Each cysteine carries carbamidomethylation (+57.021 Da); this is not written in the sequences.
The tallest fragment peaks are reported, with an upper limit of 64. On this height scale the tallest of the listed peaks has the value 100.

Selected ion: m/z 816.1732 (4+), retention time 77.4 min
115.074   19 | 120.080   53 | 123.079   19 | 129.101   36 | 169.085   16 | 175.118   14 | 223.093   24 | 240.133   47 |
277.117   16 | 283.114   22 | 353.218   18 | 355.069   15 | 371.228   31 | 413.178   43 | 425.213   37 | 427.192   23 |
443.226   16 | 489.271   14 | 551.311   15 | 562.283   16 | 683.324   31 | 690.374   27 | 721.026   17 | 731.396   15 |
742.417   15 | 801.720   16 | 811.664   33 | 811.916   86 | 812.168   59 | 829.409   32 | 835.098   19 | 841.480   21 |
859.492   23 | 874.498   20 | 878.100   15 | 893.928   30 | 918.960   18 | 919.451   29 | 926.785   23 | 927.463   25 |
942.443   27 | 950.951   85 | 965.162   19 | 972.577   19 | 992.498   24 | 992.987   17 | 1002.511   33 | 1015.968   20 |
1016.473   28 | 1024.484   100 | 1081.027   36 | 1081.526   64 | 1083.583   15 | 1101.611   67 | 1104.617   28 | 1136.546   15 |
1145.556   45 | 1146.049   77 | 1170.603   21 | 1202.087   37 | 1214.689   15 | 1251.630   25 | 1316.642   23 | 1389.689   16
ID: EKLLFEVLEIFNETEM(ox)KYDAIKEQTGK, secure
PTMs: oxidation on M16
Molecular formula: C147H233N33O48S
Calculated monoisotopic mass: 3260.6526 Da
Explained intensity: 71%
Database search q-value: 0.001
Protein match: Transcription factor PDR1 (PDR1, P12383)
Protein's organism: Saccharomyces cerevisiae
Precursor neutral mass: 3260.664 Da
Annotated peaks:
- y_17++, 1024.484
- parent-NH3++++, 811.916
- y_16++, 950.951
- y_19++ M+1, 1146.049
- b_9, 1101.611
- y_18++ M+1, 1081.526
- parent-NH3++++ M+1, 812.168
- imm. F, 120.080
- b_2-H2O, 240.133
- y_19++, 1145.556
- y_20++, 1202.087
- y_1-H2O, 129.101
- y_18++, 1081.027
- parent-H2O++++, 811.664
- y_14++, 829.409
- y_17+++, 683.324
- b_3, 371.228
- y_15++, 893.928
- y_17-NH3++ M+1, 1016.473
- y_16-NH3++, 942.443
- y_6, 690.374
- y_21++, 1251.630
- b_7, 859.492
- y_23+++, 926.785
- b_7-H2O, 841.480
- y_8, 874.498
- y_17-NH3++, 1015.968
- b_8, 972.577
- b_3-H2O, 353.218
- y_18+++, 721.026
- y_20+++, 801.720
- y_5, 562.283
- FE internal, 277.117
- y_23++, 1389.689
- b_9++, 551.311
- y_19-H2O++, 1136.546
- b_6-H2O, 742.417
- b_10, 1214.689
- LFEV internal, 489.271

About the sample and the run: Species of origin: Saccharomyces cerevisiae. Recorded for this sample: material: purified SWI/SNF complex bound to nucleosomes; treatment: BS3 crosslinking; dose: 115 uM BS3; time: 2 h crosslinking. Peptides were produced with trypsin as the protease. Instrument: LTQ Orbitrap Elite (fragmentation by HCD).